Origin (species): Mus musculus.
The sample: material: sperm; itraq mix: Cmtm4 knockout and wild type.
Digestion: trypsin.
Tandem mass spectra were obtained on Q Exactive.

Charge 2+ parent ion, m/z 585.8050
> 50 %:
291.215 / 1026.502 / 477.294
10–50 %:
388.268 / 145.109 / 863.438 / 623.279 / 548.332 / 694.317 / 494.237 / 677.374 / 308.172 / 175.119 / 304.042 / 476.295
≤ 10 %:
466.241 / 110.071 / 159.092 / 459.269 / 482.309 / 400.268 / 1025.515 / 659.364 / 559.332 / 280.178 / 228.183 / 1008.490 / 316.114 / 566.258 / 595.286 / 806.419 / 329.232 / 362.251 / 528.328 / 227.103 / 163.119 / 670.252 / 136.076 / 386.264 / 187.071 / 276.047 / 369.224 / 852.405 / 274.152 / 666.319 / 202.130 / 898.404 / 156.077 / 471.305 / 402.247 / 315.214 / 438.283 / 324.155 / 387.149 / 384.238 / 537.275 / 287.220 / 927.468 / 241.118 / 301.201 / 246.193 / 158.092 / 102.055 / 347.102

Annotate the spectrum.
| m/z | ion |
|---|---|
| 291.22 | y1 +K[iTRAQ4plex] |
| 477.29 | y2 +W |
| 548.33 | y3 +A |
| 677.37 | y4 +E |
| 806.42 | y5 +E |
| 863.44 | y6 +G |
| 308.17 | b1 +[iTRAQ4plex]-Y |
| 494.24 | b3 +GE |
| 623.28 | b4 +E |
| 694.32 | b5 +A |
| 659.36 | y4-H2O |
| 280.18 | a1 |
| 466.24 | a3 |
| 595.29 | a4 |
| 666.32 | a5 |
| 187.07 | GE internal |
| 316.11 | GEE internal |
| 387.15 | GEEA internal |
| 102.06 | Imm-E |
| 136.08 | Imm-Y |
| 159.09 | Imm-W |
| 145.11 | whole tag |

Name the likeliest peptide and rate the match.
[iTRAQ4plex]-YGEEAWK[iTRAQ4plex], confident

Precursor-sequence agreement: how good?
From the calculated m/z, 585.8053, an error of -0.5 ppm follows.

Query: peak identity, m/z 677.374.
m/z 677.374 = y4; the last 4 residues (EAWK), charge 1+.